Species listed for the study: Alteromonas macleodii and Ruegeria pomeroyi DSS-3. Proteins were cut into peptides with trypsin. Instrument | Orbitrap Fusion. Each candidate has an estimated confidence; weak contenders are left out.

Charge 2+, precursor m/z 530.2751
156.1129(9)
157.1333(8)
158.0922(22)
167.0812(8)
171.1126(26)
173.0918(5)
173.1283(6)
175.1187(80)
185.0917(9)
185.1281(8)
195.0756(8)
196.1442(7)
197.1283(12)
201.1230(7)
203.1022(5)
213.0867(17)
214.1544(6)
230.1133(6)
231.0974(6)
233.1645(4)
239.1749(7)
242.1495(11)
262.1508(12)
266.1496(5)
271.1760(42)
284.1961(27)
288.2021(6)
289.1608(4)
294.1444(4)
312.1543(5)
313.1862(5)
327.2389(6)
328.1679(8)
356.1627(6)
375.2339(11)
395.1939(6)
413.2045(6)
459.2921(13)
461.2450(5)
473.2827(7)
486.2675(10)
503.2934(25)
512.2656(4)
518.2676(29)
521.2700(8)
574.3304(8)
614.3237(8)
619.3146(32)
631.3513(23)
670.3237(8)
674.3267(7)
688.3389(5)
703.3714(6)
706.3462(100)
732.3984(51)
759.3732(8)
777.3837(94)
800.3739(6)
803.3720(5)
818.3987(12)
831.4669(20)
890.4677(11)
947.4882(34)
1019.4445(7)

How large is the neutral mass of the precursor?
Evaluating 2 × (m/z − 1.00728) gives 1058.536 Da.

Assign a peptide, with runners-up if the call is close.
QLDETAINR [0.99]

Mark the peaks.
175.1187 is y1, 158.0922 is y1-NH3, 818.3987 is y7, 242.1495 is b2, 574.3304 is y5, 521.2700 is precursor-H2O++, 473.2827 is y4, 703.3714 is y6, 214.1544 is a2, 289.1608 is y2
Probably mixed in: RLESMGETDIPSKK, 3+, precursor 530.94. Ions: 459.2921 is y4, 486.2675 is b4, 674.3267 is b6, 803.3720 is b7, 1019.4445 is b9